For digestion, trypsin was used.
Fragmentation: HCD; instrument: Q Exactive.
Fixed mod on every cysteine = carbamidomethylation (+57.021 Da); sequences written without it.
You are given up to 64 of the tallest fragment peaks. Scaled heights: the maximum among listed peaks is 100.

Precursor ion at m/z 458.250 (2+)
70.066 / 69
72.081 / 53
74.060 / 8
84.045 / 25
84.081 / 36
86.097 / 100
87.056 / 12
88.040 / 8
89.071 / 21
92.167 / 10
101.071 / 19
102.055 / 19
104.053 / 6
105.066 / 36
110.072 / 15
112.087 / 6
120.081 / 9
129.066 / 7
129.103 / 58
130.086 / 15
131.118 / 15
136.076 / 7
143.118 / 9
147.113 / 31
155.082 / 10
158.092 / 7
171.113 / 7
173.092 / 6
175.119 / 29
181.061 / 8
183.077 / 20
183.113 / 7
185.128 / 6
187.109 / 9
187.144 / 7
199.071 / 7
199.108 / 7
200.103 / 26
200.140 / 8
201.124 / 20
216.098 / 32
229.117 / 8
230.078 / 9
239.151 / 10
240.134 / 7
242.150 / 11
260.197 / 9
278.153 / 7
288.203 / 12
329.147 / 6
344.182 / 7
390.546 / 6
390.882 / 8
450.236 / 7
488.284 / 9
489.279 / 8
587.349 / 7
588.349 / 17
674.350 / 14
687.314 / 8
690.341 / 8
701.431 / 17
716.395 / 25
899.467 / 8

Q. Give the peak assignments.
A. {"175.119": "y1 +R", "288.203": "y2 +L", "488.284": "y4 +AE", "587.349": "y5 +V", "716.395": "y6 +E", "200.103": "b2 +AQ", "329.147": "b3 +E", "158.092": "y1-17", "183.077": "b2-17", "72.081": "imm. V", "84.045": "imm. E-18", "86.097": "imm. L/I", "101.071": "imm. Q", "102.055": "imm. E", "112.087": "imm. R-17"}

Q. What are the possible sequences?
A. AQEVAELR
Confidence: firm, 98%

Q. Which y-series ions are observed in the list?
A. y1, y2, y4, y5 and y6.

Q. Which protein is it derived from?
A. CAP-Gly domain-containing linker protein 1 (Clip1, Q922J3), residues 476 to 483.